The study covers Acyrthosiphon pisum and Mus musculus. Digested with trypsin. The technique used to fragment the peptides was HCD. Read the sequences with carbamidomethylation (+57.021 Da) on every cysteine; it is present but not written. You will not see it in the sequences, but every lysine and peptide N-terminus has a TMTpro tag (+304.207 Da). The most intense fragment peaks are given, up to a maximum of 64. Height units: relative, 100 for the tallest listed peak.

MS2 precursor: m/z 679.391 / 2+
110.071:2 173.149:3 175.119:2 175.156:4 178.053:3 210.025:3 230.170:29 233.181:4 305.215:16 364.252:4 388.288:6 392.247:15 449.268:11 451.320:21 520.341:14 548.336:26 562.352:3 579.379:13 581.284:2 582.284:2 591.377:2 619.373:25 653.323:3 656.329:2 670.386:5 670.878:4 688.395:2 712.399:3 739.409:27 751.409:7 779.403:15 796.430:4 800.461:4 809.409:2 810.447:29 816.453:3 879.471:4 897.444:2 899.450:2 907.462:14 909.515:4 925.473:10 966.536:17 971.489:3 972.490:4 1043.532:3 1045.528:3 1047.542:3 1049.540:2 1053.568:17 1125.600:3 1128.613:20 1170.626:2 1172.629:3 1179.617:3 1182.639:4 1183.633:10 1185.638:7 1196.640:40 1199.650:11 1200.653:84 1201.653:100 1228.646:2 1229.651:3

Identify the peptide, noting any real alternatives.
#1 SGVACQK: almost certain, 99%

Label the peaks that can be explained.
y1	451.320
y2	579.379
y3	739.409
y4	810.447
y5	909.515
y6	966.536
b1	392.247
b2	449.268
b3	548.336
b4	619.373
b5	779.403
b6	907.462
y2-NH3	562.352
a1	364.252
a3	520.341
a4	591.377
a5	751.409
a6	879.471
parent-H2O²⁺	670.386
parent-NH3²⁺	670.878
cleaved tag	305.215

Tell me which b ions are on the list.
b1, b2, b3, b4, b5 and b6.

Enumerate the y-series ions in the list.
y1, y2, y3, y4, y5 and y6.